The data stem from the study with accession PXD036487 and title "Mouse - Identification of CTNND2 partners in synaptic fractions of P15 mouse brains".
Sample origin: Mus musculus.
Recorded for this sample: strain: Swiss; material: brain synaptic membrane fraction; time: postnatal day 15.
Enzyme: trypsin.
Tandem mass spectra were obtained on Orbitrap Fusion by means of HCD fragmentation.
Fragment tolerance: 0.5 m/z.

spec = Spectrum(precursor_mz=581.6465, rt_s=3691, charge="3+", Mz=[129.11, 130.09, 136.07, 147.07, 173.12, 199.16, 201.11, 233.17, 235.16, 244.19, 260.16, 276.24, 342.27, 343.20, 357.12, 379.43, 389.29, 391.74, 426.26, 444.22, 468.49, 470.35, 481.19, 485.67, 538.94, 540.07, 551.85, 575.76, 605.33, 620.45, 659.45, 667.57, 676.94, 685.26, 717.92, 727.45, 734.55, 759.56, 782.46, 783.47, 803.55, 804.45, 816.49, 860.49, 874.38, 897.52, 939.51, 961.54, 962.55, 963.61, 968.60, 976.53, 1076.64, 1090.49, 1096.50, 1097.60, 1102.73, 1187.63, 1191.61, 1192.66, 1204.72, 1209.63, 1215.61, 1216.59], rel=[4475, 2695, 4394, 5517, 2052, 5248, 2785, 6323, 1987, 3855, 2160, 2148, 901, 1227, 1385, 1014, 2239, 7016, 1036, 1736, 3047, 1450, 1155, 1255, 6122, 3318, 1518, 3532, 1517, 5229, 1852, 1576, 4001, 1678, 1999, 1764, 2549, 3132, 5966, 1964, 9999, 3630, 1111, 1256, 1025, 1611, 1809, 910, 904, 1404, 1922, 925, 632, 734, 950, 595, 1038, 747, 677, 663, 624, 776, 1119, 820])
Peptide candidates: {"HPSREQLIDYLMLK": "99%"}
PTMs: none
Intensity explained: 43%
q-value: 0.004
Organism: Mus musculus
Measured neutral mass: 1741.918 Da
Fragment matches: 147.07 -> y1, 260.16 -> y2, 782.46 -> y6, 391.74 -> y6++, 803.55 -> y13++, 235.16 -> b2, 961.54 -> b8, 481.19 -> b8++, 1076.64 -> b9, 538.94 -> b9++, 620.45 -> b10++, 676.94 -> b11++, 129.11 -> y1-H2O, 575.76 -> parent-H2O+++, 136.07 -> imm. Y, 783.47 -> y6 isotope